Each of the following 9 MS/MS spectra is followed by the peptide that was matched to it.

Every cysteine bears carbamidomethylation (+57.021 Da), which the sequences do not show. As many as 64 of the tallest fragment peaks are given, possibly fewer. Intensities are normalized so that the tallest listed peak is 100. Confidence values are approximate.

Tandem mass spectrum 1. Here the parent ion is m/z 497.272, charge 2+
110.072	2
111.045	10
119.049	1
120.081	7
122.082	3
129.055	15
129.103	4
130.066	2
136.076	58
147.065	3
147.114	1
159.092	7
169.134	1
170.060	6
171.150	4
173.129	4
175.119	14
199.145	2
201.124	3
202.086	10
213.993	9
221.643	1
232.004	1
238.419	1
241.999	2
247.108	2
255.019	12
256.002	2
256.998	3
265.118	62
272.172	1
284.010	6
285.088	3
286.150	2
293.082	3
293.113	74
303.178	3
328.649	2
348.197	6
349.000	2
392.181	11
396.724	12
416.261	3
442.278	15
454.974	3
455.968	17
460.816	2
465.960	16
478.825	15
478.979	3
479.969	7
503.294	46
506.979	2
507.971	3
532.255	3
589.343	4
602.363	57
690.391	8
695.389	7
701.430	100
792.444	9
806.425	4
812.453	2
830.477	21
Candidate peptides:
1. YEVVSLQR - very strong
Monoisotopic mass: 992.5291 Da; Intensity explained: 64%; Bond coverage: 7 of 7; Observed mass: 992.529 Da; Residues whose order the peaks leave open: none
What each peak is: 701.430 (y_6), 293.113 (b_2), 265.118 (a_2), 136.076 (Imm-Y), 602.363 (y_5), 503.294 (y_4), 830.477 (y_7), 175.119 (y_1), 392.181 (b_3), 173.129 (int(SL-CO)), 171.150 (int(VV-CO)), 303.178 (y_2), 416.261 (y_3), 201.124 (int(SL)), 286.150 (y_2-NH3), 199.145 (int(VV))

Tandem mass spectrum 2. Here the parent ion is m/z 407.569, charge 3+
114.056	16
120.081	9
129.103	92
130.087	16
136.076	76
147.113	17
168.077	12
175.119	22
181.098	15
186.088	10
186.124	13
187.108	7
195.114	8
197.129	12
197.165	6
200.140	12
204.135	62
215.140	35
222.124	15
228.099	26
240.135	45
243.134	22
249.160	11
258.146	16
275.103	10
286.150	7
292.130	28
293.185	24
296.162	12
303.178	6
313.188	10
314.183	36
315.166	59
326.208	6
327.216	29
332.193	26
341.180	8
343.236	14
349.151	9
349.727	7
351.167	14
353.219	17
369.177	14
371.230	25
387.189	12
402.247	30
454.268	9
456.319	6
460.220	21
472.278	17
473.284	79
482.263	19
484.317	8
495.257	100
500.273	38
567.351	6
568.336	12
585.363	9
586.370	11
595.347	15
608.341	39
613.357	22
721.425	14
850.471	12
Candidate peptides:
1. LQ[Deamidated]KEILYQGK - very strong
Monoisotopic mass: 1219.6812 Da; Intensity explained: 64%; Bond coverage: 8 of 9; Observed mass: 1219.685 Da; Residues whose order the peaks leave open: L1-Q2
What each peak is: 495.257 (y_4), 129.103 (y_1-H2O), 136.076 (Imm-Y), 204.135 (y_2), 315.166 (y_3-NH3), 608.341 (y_5), 500.273 (b_4), 314.183 (y_3-H2O), 215.140 (a_2), 292.130 (int(YQ)), 332.193 (y_3), 371.230 (b_3), 243.134 (b_2), 613.357 (b_5), 482.263 (b_4-H2O), 147.113 (y_1), 353.219 (b_3-H2O), 472.278 (a_4), 130.087 (y_1-NH3), 258.146 (int(Q[Deamidated]K)), 595.347 (b_5-H2O), 369.177 (int(Q[Deamidated]KE-H2O)), 721.425 (y_6), 343.236 (a_3), 186.124 (y_2-H2O), 387.189 (int(Q[Deamidated]KE)), 296.162 (y_5-NH3(2+)), 850.471 (y_7), 186.088 (int(QG)), 585.363 (a_5), 349.151 (int(YQG)), 484.317 (int(KEIL)), 187.108 (y_2-NH3)

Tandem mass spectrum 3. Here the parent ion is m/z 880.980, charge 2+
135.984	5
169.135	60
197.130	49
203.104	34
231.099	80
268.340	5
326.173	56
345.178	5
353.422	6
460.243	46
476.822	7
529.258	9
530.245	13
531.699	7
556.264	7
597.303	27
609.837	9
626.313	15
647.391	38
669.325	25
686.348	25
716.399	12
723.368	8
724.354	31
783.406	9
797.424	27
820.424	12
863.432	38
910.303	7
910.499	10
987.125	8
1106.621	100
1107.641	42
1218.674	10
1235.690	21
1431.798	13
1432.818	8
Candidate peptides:
1. TEVPVEPVLTVHPESK - strong
Monoisotopic mass: 1759.9356 Da; Intensity explained: 51%; Bond coverage: 7 of 15; Observed mass: 1759.945 Da; Residues whose order the peaks leave open: T1-E2, P4-E6, P7-V8, T10-V11, P13-K16
What each peak is: 1106.621 (y_10), 231.099 (b_2), 326.173 (int(EVP)), 460.243 (y_4), 647.391 (int(PVLTVH)), 203.104 (a_2), 797.424 (y_7), 597.303 (y_5), 1431.798 (y_13), 716.399 (y_13(2+)), 910.499 (y_8), 345.178 (y_3-H2O)

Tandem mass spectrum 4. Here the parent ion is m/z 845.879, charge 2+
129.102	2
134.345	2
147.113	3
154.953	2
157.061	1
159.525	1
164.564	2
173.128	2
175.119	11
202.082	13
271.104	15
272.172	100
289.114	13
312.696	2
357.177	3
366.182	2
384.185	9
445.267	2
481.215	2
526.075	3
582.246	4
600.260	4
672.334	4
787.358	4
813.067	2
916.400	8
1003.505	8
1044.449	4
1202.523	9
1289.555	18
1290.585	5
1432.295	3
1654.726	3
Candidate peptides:
1. SNSLSGTQEDGLDDPR - very strong
Monoisotopic mass: 1689.7442 Da; Intensity explained: 79%; Bond coverage: 10 of 15; Observed mass: 1689.743 Da; Residues whose order the peaks leave open: S1-N2, G6-T7, G11-D14
What each peak is: 272.172 (y_2), 1289.555 (y_12), 271.104 (b_3-H2O), 289.114 (b_3), 202.082 (b_2), 175.119 (y_1), 384.185 (b_4-H2O), 1202.523 (y_11), 916.400 (y_8), 1044.449 (y_9), 672.334 (y_6), 787.358 (y_7)

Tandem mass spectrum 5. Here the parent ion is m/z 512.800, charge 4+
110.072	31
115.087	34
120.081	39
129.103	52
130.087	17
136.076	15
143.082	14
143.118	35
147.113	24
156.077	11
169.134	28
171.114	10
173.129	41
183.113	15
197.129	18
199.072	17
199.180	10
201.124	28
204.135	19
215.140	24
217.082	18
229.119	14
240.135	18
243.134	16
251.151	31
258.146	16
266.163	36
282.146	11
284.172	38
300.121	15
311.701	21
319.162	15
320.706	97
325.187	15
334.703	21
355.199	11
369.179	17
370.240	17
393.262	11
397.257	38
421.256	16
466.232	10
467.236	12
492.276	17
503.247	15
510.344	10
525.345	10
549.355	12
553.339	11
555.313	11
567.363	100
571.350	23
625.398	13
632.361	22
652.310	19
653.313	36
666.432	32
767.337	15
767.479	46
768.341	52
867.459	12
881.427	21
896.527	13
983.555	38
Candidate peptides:
1. [Carbamyl]-KAKSLPVQGLSETVGILHK - strong
Monoisotopic mass: 2047.1790 Da; Intensity explained: 38%; Bond coverage: 9 of 18; Observed mass: 2047.171 Da; Residues whose order the peaks leave open: K1-V7, Q8-L10, E12-T13
What each peak is: 567.363 (y_5), 129.103 (y_1-H2O), 767.479 (b_7), 284.172 (y_2), 397.257 (y_3), 983.555 (y_9), 266.163 (y_2-H2O), 666.432 (y_6), 110.072 (Imm-H), 147.113 (y_1), 632.361 (b_12-H2O(2+)), 240.135 (int(GLS-H2O)), 130.087 (y_1-NH3), 492.276 (y_9(2+)), 421.256 (int(GILH)), 258.146 (int(GLS)), 325.187 (int(PVQ)), 896.527 (y_8), 510.344 (y_4)

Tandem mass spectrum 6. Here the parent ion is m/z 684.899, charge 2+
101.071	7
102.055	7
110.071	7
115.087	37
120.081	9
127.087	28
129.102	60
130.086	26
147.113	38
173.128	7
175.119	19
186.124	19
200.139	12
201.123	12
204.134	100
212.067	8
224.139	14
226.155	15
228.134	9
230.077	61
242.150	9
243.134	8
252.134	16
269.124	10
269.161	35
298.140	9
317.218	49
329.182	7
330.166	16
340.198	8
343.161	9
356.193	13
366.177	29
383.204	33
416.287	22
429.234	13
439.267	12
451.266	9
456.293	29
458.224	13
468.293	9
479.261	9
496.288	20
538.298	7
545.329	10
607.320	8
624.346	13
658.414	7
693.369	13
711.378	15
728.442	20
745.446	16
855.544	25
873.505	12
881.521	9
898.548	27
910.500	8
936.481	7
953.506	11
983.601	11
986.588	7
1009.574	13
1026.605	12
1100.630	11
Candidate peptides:
1. [Carbamyl]-PKNIQSLEVIGK - very strong
Monoisotopic mass: 1367.7773 Da; Intensity explained: 64%; Bond coverage: 10 of 11; Observed mass: 1367.783 Da; Residues whose order the peaks leave open: P1-K2
What each peak is: 204.134 (y_2), 129.102 (y_1-H2O), 317.218 (y_3), 147.113 (y_1), 269.161 (b_2), 383.204 (b_3), 366.177 (b_3-NH3), 130.086 (y_1-NH3), 416.287 (y_4), 496.288 (b_4), 186.124 (y_2-H2O), 330.166 (int(SLE)), 252.134 (b_2-NH3), 745.446 (y_7), 711.378 (b_6), 693.369 (b_6-H2O), 458.224 (int(QSLE)), 624.346 (b_5), 429.234 (int(SLEV)), 356.193 (b_6(2+)), 201.123 (int(SL)), 873.505 (y_8), 200.139 (int(NI-CO)), 1100.630 (y_10), 953.506 (b_8), 545.329 (y_5), 479.261 (b_4-NH3), 228.134 (int(NI)), 242.150 (int(IQ)), 468.293 (a_4), 243.134 (int(LE)), 607.320 (b_5-NH3), 102.055 (Imm-E), 986.588 (y_9), 173.128 (int(SL-CO)), 329.182 (int(IQS)), 658.414 (y_6), 936.481 (b_8-NH3), 101.071 (Imm-Q)

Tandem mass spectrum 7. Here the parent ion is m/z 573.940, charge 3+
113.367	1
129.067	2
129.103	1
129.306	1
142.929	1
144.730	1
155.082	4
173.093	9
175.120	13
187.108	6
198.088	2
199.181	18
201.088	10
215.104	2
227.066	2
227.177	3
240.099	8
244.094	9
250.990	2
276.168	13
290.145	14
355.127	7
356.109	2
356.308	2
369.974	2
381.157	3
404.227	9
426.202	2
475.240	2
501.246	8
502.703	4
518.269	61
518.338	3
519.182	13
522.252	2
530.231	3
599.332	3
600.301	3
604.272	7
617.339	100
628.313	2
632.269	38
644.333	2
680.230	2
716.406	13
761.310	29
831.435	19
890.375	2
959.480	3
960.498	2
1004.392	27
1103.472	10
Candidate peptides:
1. DRSCIEQDVVNQTR - very strong
Monoisotopic mass: 1718.8006 Da; Intensity explained: 54%; Bond coverage: 8 of 13; Observed mass: 1718.798 Da; Residues whose order the peaks leave open: D1-E6
What each peak is: 617.339 (y_5), 518.269 (y_4), 831.435 (y_7), 276.168 (y_2), 716.406 (y_6), 175.120 (y_1), 1103.472 (b_9), 244.094 (int(QD)), 404.227 (y_3), 501.246 (y_4-NH3), 187.108 (int(DV-CO)), 502.703 (b_8(2+)), 959.480 (y_8), 600.301 (y_5-NH3), 599.332 (y_5-H2O), 215.104 (int(DV))

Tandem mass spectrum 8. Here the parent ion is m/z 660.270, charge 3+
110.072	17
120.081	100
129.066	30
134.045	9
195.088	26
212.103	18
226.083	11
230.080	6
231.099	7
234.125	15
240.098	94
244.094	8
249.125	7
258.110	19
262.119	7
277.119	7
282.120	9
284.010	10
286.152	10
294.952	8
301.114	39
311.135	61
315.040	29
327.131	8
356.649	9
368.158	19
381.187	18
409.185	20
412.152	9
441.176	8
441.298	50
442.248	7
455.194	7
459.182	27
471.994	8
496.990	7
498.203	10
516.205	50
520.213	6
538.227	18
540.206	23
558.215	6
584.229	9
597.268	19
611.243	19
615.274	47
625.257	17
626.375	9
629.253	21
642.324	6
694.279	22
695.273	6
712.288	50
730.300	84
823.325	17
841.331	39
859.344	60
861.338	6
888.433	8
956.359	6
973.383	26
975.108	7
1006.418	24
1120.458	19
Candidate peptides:
1. EQAGGDATENFEDVGHSTD - very strong
Monoisotopic mass: 1977.7824 Da; Intensity explained: 79%; Bond coverage: 11 of 18; Observed mass: 1977.788 Da; Residues whose order the peaks leave open: E1-Q2, A3-D6, E12-D13, H16-T18
What each peak is: 120.081 (Imm-F), 240.098 (b_2-H2O), 730.300 (b_8), 311.135 (b_3-H2O), 859.344 (b_9), 516.205 (y_5), 712.288 (b_8-H2O), 615.274 (y_6), 841.331 (b_9-H2O), 301.114 (int(AGGD)), 129.066 (int(AG)), 459.182 (y_4), 973.383 (b_10), 195.088 (int(GH)), 1006.418 (y_9), 540.206 (b_6-H2O), 629.253 (b_7), 409.185 (int(DVGH)), 597.268 (y_6-H2O), 258.110 (b_2), 611.243 (b_7-H2O), 368.158 (b_4-H2O), 1120.458 (b_11), 381.187 (int(VGHS)), 625.257 (y_11(2+)), 110.072 (Imm-H), 234.125 (int(NF-CO)), 226.083 (int(EN-H2O)), 134.045 (y_1), 282.120 (int(GHS)), 356.649 (y_7-H2O(2+)), 244.094 (int(EN)), 441.176 (y_4-H2O), 262.119 (int(NF)), 231.099 (int(TE)), 277.119 (int(FE)), 249.125 (int(FE-CO)), 230.080 (int(GGD)), 956.359 (b_10-NH3), 558.215 (b_6), 861.338 (y_17(2+))

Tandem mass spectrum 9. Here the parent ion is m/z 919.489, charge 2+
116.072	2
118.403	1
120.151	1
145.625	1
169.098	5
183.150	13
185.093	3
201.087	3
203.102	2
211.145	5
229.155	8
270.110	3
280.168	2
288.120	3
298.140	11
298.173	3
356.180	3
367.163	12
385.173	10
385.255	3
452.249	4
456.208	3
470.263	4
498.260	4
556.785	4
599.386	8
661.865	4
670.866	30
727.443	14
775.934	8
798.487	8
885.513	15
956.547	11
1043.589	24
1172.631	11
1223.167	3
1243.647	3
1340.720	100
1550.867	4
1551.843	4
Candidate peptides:
1. EASPLPAESASAGATLRPL - very strong
Monoisotopic mass: 1836.9581 Da; Intensity explained: 87%; Bond coverage: 13 of 18; Observed mass: 1836.963 Da; Residues whose order the peaks leave open: E1-A2, P6-A7, G13-A14, T15-L16, P18-L19
What each peak is: 1340.720 (y_14), 670.866 (y_14(2+)), 1043.589 (y_11), 885.513 (y_9), 727.443 (y_7), 367.163 (b_4-H2O), 298.140 (int(PAE)), 956.547 (y_10), 1172.631 (y_12), 385.173 (b_4), 229.155 (y_2), 775.934 (y_16(2+)), 599.386 (y_5), 798.487 (y_8), 211.145 (y_2-H2O), 169.098 (int(PA)), 470.263 (y_10-NH3(2+)), 498.260 (b_5), 1550.867 (y_16), 661.865 (y_14-H2O(2+)), 288.120 (b_3), 270.110 (b_3-H2O), 456.208 (int(PAESA)), 185.093 (int(SP)), 201.087 (b_2), 385.255 (y_3)

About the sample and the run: Sampled organism(s): Homo sapiens. Fragmentation type: HCD.